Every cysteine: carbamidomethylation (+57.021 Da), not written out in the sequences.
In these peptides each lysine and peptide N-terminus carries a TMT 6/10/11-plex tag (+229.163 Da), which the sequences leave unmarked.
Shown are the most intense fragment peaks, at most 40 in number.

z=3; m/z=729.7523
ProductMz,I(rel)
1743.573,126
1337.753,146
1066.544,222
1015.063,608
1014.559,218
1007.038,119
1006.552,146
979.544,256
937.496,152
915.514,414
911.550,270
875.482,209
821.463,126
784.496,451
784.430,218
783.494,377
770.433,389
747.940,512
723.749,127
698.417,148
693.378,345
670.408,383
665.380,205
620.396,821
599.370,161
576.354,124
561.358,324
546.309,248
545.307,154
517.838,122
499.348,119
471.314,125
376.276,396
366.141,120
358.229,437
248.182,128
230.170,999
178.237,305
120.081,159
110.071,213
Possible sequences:
1. QSTFPFESGKPFK	99%
PTMs: only the fixed ones
Calculated mass: 2186.2344 Da
Share of listed intensity explained: 55%
Source protein: Galectin (LGALS3, A0ABI7Z349)
Location: 227-239
Species: Felis catus
Stretches of unproven order: S2-T3, P5-F6, G9-K10, P11-F12
Fragment annotation: cleaved tag 230.170; y3 620.396; y9++ 747.940; b1 358.229; y12++ 915.514; y1 376.276; b4 693.378; y6++ 561.358; b3 546.309; b7 1066.544; b10++ 784.430; int. PFESGK 875.482; a4 665.380; int. SGKP 599.370; imm F 120.081; b6 937.496; precursor-H2O+++ 723.749; y5++ 517.838

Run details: Material from Felis catus was analysed. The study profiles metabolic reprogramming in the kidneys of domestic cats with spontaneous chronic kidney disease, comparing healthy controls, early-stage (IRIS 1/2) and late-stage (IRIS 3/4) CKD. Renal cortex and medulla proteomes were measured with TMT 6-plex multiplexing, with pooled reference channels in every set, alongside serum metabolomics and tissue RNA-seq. Recorded for this sample: material: kidney medulla. Digestion enzyme: trypsin. Mass spectrometer used: Orbitrap Fusion Lumos.